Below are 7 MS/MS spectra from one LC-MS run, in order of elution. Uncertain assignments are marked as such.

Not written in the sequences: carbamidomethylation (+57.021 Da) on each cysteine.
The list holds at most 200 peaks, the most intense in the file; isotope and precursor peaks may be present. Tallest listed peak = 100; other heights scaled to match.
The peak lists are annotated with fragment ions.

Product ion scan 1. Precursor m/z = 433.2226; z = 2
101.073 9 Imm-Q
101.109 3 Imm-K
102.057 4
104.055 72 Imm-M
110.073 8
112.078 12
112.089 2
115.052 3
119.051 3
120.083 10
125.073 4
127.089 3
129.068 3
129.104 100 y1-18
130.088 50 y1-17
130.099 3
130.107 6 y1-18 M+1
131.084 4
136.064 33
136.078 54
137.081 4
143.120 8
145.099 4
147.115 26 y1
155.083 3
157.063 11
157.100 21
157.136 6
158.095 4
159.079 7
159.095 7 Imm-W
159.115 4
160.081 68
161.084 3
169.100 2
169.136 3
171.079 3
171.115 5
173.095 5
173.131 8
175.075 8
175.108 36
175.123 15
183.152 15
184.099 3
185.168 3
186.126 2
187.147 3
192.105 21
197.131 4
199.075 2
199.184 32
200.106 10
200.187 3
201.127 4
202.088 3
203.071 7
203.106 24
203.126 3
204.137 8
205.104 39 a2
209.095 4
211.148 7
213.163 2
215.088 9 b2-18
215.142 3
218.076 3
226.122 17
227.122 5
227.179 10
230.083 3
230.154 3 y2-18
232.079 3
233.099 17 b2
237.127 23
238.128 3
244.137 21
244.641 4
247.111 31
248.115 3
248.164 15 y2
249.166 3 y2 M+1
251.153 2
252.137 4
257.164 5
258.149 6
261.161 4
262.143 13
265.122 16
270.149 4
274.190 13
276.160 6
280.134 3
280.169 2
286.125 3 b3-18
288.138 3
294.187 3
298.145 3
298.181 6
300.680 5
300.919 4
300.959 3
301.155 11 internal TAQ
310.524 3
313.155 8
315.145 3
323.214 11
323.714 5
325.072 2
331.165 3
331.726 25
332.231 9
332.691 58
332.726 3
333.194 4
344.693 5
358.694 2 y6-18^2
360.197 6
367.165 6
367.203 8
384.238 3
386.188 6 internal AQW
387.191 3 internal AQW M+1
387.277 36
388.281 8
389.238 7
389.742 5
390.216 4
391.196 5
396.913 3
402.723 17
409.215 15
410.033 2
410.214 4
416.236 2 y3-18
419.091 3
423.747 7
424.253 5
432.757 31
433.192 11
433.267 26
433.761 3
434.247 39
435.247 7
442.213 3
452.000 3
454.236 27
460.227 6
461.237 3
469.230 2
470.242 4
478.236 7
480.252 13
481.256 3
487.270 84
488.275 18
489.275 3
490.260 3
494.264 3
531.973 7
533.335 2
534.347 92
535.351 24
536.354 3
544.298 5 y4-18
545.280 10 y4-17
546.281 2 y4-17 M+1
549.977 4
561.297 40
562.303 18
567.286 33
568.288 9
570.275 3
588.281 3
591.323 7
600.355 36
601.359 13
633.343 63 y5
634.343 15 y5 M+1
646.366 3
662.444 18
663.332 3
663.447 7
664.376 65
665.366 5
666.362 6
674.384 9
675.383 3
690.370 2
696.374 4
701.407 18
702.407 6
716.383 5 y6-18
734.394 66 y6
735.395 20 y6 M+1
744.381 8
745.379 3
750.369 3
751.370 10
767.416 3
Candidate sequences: {"MTAQWTK": "outside chance"}
Probable co-eluting peptide: SDKFIVR (2+, m/z 432.76): 175.123: y1, 203.071: b2, 274.190: y2, 331.165: b3, 387.277: y3, 478.236: b4, 534.347: y4, 591.323: b5, 662.444: y5

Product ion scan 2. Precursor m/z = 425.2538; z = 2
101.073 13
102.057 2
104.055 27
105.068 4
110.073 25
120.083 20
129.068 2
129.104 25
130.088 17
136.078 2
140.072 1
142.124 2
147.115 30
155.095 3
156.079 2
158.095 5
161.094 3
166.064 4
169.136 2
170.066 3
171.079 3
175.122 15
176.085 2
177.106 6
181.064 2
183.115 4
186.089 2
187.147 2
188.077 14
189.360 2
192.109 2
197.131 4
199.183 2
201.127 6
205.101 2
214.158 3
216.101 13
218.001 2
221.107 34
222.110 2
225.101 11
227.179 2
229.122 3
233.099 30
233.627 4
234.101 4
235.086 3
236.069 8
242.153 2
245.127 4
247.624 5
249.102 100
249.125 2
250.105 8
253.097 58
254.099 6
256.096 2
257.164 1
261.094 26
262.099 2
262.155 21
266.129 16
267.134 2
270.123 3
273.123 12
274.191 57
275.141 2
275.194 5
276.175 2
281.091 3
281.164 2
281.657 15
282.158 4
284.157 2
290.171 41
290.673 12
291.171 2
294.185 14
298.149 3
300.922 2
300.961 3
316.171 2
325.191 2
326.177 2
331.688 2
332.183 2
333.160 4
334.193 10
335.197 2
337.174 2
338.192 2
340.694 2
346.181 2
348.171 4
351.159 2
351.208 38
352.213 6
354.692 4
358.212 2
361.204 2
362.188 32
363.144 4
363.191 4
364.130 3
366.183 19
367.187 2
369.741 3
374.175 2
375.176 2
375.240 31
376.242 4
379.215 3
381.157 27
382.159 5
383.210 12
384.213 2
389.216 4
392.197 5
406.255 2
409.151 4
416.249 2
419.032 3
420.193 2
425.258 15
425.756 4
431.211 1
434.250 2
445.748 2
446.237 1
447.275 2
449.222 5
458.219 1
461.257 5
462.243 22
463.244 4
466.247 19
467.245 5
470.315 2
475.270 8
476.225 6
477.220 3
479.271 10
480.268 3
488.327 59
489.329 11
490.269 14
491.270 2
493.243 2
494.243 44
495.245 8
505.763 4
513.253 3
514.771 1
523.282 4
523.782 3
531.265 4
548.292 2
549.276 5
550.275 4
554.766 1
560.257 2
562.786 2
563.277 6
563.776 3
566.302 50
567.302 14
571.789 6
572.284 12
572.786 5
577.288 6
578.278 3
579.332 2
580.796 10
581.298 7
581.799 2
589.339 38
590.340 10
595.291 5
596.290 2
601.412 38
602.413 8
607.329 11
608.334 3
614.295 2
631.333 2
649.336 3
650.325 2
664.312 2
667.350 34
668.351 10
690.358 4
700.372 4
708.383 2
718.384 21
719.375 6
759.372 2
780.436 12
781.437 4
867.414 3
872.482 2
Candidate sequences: no peptide assigned

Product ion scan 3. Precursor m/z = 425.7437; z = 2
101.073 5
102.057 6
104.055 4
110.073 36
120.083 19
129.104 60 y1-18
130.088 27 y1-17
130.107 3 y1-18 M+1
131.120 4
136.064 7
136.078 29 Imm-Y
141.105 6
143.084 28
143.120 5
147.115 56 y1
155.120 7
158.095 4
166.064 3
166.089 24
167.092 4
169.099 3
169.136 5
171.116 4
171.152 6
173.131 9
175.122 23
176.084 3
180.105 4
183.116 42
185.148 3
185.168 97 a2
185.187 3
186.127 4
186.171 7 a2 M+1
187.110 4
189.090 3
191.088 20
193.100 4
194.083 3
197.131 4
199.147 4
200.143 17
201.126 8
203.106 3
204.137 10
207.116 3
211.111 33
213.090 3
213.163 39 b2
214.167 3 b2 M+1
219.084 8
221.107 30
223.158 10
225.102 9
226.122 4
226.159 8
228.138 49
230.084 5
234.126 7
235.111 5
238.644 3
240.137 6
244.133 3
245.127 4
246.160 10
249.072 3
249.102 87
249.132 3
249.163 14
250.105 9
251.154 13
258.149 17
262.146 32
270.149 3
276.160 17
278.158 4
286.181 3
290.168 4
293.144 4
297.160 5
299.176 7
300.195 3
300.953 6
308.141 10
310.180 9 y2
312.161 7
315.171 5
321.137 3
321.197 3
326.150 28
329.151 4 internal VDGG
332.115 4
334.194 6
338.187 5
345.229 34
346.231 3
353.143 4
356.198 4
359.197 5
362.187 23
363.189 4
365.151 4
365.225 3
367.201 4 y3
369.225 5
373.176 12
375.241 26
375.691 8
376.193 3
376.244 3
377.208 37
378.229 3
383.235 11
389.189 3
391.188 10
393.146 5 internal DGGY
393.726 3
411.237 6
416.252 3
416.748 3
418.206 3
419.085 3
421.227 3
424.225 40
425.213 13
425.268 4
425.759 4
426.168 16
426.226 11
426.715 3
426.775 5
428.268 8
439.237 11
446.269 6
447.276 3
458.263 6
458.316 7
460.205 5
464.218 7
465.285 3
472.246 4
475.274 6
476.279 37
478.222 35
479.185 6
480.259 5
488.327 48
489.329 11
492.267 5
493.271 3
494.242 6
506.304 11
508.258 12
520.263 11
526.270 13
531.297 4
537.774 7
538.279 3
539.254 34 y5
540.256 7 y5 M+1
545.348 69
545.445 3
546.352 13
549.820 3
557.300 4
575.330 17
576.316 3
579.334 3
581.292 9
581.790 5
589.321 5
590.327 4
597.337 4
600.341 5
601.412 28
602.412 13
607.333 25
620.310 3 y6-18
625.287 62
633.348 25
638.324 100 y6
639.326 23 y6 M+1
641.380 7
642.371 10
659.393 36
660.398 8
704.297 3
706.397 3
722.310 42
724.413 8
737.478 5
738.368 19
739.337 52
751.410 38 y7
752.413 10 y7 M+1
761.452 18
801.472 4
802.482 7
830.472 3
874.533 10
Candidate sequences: {"VLVDGGYK": "favoured"}

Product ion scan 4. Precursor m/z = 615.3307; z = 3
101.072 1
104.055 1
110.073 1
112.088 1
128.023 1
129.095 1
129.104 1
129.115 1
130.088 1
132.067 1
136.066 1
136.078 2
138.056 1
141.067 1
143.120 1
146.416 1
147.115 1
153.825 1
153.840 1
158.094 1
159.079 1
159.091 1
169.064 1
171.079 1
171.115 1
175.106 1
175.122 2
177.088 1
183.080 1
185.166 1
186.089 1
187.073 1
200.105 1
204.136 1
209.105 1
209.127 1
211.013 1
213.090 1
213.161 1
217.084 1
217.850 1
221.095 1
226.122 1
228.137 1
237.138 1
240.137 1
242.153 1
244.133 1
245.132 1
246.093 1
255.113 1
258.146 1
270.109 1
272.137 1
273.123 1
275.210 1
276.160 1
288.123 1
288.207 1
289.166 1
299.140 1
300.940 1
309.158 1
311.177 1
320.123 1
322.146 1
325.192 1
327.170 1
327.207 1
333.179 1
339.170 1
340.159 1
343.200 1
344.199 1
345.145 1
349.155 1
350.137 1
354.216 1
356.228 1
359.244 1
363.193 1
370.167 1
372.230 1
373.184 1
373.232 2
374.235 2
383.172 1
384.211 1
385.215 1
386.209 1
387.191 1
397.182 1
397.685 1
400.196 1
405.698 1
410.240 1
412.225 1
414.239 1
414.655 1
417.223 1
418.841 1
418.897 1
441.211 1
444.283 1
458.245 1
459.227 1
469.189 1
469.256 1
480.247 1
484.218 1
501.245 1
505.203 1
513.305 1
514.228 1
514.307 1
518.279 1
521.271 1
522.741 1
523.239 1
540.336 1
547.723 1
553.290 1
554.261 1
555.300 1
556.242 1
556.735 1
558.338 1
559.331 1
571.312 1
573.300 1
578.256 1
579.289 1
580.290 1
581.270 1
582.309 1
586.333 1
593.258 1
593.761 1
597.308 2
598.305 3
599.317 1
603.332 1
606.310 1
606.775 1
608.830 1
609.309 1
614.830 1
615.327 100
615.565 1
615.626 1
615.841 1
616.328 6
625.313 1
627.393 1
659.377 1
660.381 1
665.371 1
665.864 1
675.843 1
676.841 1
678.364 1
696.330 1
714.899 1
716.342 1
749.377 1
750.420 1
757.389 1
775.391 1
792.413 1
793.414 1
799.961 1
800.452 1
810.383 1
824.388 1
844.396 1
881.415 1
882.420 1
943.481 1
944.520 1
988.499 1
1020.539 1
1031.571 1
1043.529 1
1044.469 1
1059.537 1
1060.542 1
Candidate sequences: unknown

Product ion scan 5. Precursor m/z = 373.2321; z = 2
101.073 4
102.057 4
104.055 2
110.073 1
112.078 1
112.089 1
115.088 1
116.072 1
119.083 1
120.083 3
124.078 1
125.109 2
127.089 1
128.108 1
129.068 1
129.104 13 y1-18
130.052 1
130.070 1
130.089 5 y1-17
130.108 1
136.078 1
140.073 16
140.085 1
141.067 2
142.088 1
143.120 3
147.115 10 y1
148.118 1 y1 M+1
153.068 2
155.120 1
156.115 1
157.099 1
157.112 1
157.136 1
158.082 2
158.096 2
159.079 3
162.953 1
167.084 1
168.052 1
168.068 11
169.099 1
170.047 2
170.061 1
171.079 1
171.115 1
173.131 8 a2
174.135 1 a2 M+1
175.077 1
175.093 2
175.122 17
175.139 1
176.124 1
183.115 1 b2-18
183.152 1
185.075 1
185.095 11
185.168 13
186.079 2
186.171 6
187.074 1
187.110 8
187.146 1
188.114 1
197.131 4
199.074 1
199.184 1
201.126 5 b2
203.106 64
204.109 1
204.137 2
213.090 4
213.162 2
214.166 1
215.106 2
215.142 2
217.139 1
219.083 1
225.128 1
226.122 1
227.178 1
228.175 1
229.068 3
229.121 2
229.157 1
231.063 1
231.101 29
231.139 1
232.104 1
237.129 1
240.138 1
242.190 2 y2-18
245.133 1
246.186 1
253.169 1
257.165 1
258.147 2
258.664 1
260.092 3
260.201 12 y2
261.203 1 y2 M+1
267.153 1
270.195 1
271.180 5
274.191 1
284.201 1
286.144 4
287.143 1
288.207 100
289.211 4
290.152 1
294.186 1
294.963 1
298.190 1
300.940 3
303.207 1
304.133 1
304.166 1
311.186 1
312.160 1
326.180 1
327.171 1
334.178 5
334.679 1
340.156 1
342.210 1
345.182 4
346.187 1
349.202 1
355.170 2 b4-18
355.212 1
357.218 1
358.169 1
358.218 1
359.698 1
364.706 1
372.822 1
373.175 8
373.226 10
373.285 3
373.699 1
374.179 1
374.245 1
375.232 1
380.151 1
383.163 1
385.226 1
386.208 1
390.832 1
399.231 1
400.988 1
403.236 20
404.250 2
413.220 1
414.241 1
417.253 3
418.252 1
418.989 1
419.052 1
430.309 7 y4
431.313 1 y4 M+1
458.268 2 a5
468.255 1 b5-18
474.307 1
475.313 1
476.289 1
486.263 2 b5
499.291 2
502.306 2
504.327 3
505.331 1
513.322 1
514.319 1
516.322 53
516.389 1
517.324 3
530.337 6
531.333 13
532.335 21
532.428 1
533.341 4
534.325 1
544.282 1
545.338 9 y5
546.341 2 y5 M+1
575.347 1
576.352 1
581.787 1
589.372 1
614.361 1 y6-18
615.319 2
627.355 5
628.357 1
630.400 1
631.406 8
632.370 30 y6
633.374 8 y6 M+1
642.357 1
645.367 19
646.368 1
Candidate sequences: {"LSDGIIK": "favoured"}

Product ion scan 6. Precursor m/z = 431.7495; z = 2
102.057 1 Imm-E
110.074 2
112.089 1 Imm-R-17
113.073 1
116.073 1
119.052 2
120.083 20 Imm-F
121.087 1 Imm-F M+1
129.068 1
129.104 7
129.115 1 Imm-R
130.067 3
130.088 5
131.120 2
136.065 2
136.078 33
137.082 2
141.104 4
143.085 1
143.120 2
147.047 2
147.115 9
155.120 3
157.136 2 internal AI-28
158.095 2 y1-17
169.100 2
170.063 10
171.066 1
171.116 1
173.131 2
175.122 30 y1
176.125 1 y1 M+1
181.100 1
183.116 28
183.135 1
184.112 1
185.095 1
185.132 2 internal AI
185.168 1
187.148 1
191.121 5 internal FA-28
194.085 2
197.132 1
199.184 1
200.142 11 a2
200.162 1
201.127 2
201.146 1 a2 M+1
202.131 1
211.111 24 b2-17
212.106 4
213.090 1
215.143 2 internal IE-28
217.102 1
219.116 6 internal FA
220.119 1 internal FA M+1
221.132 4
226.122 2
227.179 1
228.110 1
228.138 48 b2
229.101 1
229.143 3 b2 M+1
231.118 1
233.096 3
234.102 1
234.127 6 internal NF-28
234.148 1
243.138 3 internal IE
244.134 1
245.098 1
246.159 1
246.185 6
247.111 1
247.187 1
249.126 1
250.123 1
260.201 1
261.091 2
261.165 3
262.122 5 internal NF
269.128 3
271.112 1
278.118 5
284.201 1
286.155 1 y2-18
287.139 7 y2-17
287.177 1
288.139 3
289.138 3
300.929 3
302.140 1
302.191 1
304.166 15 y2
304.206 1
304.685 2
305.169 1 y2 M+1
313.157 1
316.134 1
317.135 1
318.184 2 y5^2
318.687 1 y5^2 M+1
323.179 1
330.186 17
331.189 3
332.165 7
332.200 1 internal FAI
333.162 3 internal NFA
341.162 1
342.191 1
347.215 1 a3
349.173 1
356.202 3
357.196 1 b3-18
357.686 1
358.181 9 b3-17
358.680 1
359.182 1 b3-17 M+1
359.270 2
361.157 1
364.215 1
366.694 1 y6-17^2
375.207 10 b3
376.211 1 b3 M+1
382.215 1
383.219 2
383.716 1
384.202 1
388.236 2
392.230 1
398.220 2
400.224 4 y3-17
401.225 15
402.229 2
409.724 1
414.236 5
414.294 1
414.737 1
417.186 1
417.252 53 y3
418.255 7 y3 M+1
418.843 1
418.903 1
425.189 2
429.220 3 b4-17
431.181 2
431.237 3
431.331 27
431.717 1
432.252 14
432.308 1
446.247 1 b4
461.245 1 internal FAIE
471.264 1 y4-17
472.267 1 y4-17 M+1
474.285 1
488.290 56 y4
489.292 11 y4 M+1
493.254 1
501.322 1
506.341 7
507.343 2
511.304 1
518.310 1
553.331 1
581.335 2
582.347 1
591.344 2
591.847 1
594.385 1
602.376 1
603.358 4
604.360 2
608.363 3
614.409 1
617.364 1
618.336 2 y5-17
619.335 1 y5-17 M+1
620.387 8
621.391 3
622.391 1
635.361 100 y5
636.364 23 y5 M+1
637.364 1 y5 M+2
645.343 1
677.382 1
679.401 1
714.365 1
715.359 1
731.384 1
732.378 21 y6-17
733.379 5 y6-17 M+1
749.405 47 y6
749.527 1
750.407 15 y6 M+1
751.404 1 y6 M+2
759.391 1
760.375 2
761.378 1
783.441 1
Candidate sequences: {"LNFAIER": "probable"}

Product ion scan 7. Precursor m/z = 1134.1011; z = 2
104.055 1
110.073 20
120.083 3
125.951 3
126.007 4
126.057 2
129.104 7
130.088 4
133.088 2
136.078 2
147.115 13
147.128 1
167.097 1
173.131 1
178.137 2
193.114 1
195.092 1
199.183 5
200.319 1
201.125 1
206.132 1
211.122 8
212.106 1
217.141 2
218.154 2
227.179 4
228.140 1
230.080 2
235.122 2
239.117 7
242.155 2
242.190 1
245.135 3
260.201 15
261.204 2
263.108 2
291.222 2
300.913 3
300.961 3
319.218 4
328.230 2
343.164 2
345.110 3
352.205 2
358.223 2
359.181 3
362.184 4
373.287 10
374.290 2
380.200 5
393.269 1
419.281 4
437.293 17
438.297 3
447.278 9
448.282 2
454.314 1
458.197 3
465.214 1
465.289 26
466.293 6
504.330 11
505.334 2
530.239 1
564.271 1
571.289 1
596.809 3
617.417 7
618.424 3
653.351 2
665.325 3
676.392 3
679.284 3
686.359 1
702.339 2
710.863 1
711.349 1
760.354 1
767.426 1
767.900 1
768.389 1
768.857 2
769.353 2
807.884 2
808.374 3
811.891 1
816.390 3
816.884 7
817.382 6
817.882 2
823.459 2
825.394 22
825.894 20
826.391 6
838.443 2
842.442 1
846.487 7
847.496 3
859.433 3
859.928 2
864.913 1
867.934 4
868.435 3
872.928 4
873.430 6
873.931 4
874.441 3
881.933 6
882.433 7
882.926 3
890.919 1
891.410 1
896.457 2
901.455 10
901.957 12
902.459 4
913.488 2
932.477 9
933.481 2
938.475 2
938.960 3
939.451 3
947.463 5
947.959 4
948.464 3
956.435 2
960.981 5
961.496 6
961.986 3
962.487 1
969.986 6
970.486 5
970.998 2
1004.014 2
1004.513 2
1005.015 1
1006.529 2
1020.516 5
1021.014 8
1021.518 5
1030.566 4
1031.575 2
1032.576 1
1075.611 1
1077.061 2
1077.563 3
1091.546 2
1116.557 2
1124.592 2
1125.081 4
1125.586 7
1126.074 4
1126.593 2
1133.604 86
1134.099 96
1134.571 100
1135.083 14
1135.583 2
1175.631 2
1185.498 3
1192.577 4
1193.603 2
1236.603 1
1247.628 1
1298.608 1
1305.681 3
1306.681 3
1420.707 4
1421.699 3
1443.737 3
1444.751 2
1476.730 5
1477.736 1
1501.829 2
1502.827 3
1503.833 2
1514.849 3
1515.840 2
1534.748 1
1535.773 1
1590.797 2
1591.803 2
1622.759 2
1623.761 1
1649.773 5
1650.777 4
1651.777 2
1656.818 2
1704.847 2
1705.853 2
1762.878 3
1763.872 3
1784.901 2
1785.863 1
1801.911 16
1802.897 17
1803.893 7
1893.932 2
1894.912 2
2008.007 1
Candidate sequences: no peptide assigned

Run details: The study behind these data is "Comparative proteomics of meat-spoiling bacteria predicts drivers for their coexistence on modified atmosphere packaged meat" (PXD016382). Conditions of this sample: material: bacterial cells; medium: meat simulation medium; time: exponential growth phase. Enzymatic digestion was performed using trypsin. How were the spectra acquired? On Q Exactive HF-X, using HCD.